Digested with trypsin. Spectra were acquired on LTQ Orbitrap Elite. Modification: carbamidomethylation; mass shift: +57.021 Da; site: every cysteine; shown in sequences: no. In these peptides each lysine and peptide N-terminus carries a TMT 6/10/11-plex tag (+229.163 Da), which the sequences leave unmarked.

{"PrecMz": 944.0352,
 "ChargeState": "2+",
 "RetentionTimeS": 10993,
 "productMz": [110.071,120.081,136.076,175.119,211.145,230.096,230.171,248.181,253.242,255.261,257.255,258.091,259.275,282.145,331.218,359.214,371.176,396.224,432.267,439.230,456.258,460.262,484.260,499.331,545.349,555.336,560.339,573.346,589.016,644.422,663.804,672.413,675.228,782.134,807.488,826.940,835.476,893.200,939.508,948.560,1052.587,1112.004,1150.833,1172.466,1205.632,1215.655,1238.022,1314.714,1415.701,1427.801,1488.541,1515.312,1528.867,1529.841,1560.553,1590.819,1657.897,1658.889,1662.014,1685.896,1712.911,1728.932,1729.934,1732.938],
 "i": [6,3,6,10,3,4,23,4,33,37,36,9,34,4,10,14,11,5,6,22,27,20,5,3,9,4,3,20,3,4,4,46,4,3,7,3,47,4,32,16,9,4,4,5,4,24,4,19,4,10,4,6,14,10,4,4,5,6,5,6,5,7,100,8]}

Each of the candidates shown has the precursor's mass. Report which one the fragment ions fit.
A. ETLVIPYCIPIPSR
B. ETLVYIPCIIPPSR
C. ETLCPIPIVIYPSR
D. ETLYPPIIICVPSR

(B)
Match counts for b and y ions: 10 for A, 15 for B, 7 for C and 7 for D.

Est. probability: 99%
Fragment ions: {"175.12": "y1", "456.26": "y4", "939.51": "y8", "1052.59": "y9", "1215.66": "y10", "1314.71": "y11", "1427.80": "y12", "359.21": "b1", "460.26": "b2", "573.35": "b3", "672.41": "b4", "835.48": "b5", "948.56": "b6", "1205.63": "b8", "1528.87": "b11", "439.23": "y4-NH3", "555.34": "b3-H2O", "331.22": "a1", "432.27": "a2", "545.35": "a3", "644.42": "a4", "211.15": "internal-IP", "230.10": "internal-PC-CO", "258.09": "internal-PC", "282.15": "internal-PPS", "371.18": "internal-IPC", "484.26": "internal-IPCI", "136.08": "imm. Y", "230.17": "intact tag"}